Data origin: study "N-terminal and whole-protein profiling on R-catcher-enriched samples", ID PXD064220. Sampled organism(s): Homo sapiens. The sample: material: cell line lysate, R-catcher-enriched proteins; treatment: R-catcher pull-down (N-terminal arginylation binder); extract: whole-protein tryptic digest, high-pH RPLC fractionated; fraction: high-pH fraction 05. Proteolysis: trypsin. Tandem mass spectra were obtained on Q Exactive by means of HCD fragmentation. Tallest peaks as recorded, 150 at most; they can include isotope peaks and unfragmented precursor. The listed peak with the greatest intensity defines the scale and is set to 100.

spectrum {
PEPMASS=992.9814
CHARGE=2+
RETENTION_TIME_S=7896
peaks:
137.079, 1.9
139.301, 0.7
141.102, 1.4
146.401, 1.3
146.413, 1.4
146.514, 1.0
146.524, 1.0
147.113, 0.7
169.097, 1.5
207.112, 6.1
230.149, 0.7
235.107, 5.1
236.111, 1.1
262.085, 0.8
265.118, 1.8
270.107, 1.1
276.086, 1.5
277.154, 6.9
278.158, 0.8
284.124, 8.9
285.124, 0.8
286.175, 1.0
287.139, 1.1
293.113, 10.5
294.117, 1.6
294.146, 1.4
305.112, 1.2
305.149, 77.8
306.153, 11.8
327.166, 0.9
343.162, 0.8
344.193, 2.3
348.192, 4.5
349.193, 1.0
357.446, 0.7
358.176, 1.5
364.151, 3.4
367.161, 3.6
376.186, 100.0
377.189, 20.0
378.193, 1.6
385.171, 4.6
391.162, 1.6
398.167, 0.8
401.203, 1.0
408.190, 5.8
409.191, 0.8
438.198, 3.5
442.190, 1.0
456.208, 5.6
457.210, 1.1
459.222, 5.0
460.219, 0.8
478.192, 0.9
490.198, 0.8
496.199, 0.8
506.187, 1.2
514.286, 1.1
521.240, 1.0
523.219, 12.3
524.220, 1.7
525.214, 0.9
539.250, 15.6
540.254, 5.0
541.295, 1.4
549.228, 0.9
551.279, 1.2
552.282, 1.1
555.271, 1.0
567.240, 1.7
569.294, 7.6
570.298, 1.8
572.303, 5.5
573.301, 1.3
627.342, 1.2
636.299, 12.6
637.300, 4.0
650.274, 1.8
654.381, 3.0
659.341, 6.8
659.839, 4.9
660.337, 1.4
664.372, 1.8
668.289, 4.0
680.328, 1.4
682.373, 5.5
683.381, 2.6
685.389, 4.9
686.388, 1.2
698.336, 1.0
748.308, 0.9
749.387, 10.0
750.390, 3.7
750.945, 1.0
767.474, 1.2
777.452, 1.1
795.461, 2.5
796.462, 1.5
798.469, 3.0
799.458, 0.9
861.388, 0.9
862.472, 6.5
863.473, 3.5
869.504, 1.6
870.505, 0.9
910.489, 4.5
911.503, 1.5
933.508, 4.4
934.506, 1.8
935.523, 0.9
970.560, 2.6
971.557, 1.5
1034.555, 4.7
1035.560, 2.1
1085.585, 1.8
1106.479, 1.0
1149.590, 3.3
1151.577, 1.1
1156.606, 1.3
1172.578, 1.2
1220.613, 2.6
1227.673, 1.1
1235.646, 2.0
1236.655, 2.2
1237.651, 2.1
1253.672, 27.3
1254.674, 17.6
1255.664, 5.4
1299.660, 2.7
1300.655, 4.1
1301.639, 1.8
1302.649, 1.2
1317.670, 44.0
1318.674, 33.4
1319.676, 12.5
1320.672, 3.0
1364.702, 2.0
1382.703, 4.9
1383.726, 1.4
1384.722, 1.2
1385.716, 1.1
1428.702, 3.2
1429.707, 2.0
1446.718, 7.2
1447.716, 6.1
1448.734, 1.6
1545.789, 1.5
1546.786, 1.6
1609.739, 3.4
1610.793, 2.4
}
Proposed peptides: {"[+27.9949]-LYAYEPADTALLLDNM[+15.9949]K": 0.85, "something unlisted": 0.15}
Modified residues: formylation on the N-terminus and oxidation on M16 | Chemical formula: C89H137N19O30S | Theoretical neutral mass: 1983.9499 Da | Share of listed intensity explained: 86% | Bond coverage: 15 of 16
Labelled peaks: 376.186 b3; 305.149 b2; 1317.670 y12; 1318.674 y12 isotope; 1253.672 y12-CH4SO; 377.189 b3 isotope; 1254.674 y12-CH4SO isotope; 539.250 b4; 636.299 y5; 1319.676 y12 2nd isotope; 523.219 y4; 306.153 b2 isotope; 293.113 int(YE); 749.387 y6; 284.124 int(PAD); 569.294 int(PADTAL); 1446.718 y13; 277.154 a2; 659.341 y12++; 862.472 y7; 1447.716 y13 isotope; 207.112 int(YA-CO); 408.190 y3; 456.208 int(PADTA); 572.303 y5-CH4SO; 235.107 int(YA); 540.254 b4 isotope; 459.222 y4-CH4SO; 685.389 y6-CH4SO; 659.839 y12++ isotope; 1034.555 y9; 385.171 int(PADT); 348.192 a3; 933.508 y8; 1300.655 y12-NH3; 637.300 y5 isotope; 668.289 b5; 750.390 y6 isotope; 863.473 y7 isotope; 364.151 int(AYE); 1149.590 y10; 1428.702 y13-H2O; 1320.672 y12 3rd isotope; 798.469 y7-CH4SO; 1299.660 y12-H2O; 970.560 y9-CH4SO; 1220.613 y11; 344.193 y3-CH4SO; 1035.560 y9 isotope; 1429.707 y13-H2O isotope; 570.298 int(PADTAL) isotope; 1085.585 y10-CH4SO; 265.118 int(YE-CO); 650.274 b5-H2O; 934.506 y8 isotope; 524.220 y4 isotope; 869.504 y8-CH4SO; 294.117 int(YE) isotope; 378.193 b3 2nd isotope; 391.162 y3-NH3; 1546.786 y14-CH4SO isotope; 1545.789 y14-CH4SO; 169.097 int(PA); 358.176 b3-H2O; 971.557 y9-CH4SO isotope; 294.146 y2; 141.102 int(PA-CO); 660.337 y12++ 2nd isotope; 573.301 y5-CH4SO isotope; 627.342 y12-CH4SO++; 686.388 y6-CH4SO isotope; 506.187 y4-NH3; 287.139 b2-H2O; 457.210 int(PADTA) isotope; 236.111 int(YA) isotope; 286.175 int(TAL); 521.240 b4-H2O; 401.203 int(DTAL); 349.193 a3 isotope; 870.505 y8-CH4SO isotope; 262.085 int(NM[+15.9949]); 278.158 a2 isotope; 343.162 int(LDN); 409.191 y3 isotope; 285.124 int(PAD) isotope; 490.198 int(LDNM[+15.9949]); 230.149 y2-CH4SO; 147.113 y1